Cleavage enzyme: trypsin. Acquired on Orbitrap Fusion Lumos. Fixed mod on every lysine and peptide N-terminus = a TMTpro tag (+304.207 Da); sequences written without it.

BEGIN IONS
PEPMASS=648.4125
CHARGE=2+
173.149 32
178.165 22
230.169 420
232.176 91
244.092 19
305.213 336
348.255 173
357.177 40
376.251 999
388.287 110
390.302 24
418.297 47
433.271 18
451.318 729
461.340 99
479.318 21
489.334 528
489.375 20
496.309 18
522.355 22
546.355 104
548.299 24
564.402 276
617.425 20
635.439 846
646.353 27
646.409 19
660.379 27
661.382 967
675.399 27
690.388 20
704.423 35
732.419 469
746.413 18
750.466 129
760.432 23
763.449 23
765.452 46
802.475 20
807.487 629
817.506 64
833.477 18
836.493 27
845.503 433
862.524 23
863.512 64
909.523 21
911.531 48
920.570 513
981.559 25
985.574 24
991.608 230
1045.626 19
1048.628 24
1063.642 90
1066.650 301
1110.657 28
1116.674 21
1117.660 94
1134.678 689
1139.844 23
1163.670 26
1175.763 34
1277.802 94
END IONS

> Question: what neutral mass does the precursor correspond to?
Neutral mass: 1294.810 Da; formula: (m/z − 1.00728) × 2.

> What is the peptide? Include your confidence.
AIGN[+0.9840]ALK
Confidence in the match: very high
Other candidates: none close

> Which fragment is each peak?
451.318 y1 | 564.402 y2 | 635.439 y3 | 750.466 y4 | 807.487 y5 | 920.570 y6 | 376.251 b1 | 489.334 b2 | 546.355 b3 | 661.382 b4 | 732.419 b5 | 845.503 b6 | 617.425 y3-H2O | 348.255 a1 | 461.340 a2 | 704.423 a5 | 817.506 a6 | 244.092 int. GN[+0.9840]A | 357.177 int. IGN[+0.9840]A | 305.213 tag ion